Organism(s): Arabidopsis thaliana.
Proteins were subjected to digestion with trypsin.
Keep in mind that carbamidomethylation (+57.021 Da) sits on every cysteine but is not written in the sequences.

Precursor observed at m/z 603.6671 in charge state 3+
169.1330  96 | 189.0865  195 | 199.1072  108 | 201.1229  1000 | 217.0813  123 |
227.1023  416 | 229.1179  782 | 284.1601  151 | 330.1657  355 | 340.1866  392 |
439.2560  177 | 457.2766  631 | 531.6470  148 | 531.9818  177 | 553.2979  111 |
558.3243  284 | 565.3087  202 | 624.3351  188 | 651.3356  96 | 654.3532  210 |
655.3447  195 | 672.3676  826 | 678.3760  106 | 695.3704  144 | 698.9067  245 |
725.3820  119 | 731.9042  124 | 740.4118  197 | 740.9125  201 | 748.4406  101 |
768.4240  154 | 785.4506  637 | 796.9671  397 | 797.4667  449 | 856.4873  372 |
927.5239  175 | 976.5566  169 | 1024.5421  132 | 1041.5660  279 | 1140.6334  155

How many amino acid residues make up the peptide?
Peptide length = 18 residues.

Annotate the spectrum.
- 457.28: y(5)+
- 558.32: y(6)+
- 672.37: y(7)+
- 785.45: y(8)+
- 856.49: y(9)+
- 927.52: y(10)+
- 1041.57: y(11)+
- 1140.63: y(12)+
- 740.41: y(15)++
- 229.12: b(2)+
- 330.17: b(3)+
- 654.35: y(7)-H2O+
- 655.34: y(7)-NH3+
- 731.90: y(15)-NH3++
- 651.34: b(6)-H2O+
- 201.12: a(2)+
- 199.11: int TP
- 227.10: int PE
- 340.19: int PEI
- 439.26: int PEIV
- 553.30: int PEIVN
- 624.34: int PEIVNA
- 740.91: y(15)++ M+1

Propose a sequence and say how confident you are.
DLTPEIVNAALNTPAAAK
Probability correct: 90%

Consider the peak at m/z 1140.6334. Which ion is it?
Peak at m/z 1140.6334, assigned y(12)+: the last 12 residues (VNAALNTPAAAK), charge 1+.

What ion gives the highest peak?
It is a(2)+ at m/z 201.1229: the first 2 residues (DL), charge 1+, minus CO.

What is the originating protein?
Calcium-binding EF hand family protein (ATEH1, Q9LM78), residues 80 to 97; it is shared, with other genes numbering 4.

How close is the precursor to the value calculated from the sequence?
A theoretical m/z of 603.6633 puts the error at +6.3 ppm.